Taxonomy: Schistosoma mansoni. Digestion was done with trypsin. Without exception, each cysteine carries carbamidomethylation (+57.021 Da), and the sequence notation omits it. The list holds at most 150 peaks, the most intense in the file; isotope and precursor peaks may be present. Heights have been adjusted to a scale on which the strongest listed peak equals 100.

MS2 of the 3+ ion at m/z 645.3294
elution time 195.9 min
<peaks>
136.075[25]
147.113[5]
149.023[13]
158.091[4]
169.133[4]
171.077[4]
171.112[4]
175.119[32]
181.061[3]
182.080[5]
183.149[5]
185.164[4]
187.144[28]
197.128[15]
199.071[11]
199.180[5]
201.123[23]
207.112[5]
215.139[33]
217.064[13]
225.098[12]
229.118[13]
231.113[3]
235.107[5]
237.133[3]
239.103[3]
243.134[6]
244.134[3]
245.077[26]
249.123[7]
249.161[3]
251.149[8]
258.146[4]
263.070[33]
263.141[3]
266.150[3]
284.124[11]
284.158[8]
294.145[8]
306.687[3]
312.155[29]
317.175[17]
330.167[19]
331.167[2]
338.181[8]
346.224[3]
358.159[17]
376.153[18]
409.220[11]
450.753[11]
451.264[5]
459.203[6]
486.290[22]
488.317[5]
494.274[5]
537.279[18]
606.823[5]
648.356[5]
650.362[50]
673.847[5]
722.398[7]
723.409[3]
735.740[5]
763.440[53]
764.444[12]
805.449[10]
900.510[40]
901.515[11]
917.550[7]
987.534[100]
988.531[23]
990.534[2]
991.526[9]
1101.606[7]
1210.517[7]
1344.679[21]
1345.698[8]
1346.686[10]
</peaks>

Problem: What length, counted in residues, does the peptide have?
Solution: 16 residues.

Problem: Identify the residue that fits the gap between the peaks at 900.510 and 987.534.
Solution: That is a gap of 87.024, so it matches serine (S) (residue mass 87.032).

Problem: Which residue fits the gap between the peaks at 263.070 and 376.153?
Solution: A residue mass of 113.084, that of leucine or isoleucine (L/I), matches the observed gap of 113.083.

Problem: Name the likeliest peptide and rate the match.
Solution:
* M(+15.99)DLTIDEISHLLQSFR: 0.99

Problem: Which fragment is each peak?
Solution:
y1: 175.119
y3: 409.220
y4: 537.279
y5: 650.362
y6: 763.440
y7: 900.510
y7++: 450.753
y8: 987.534
y8++: 494.274
y11: 1344.679
b2: 263.070
b3: 376.153
y1-NH3: 158.091
y5-NH3++: 317.175
y10-NH3++: 606.823
b2-CH4SO: 199.071
b3-CH4SO: 312.155
int(LT-CO): 187.144
int(LT-H2O): 197.128
int(IS): 201.123
int(SF-CO): 207.112
int(LT): 215.139
int(SH): 225.098
int(DL): 229.118
int(SF): 235.107
int(EI): 243.134
int(DE): 245.077
int(HL): 251.149
int(DLT): 330.167
int(ISH): 338.181
int(IDE): 358.159
int(ISHL): 451.264
int(DLT) M+1: 331.167
y6 M+1: 764.444
y7 M+1: 901.515
y8 M+1: 988.531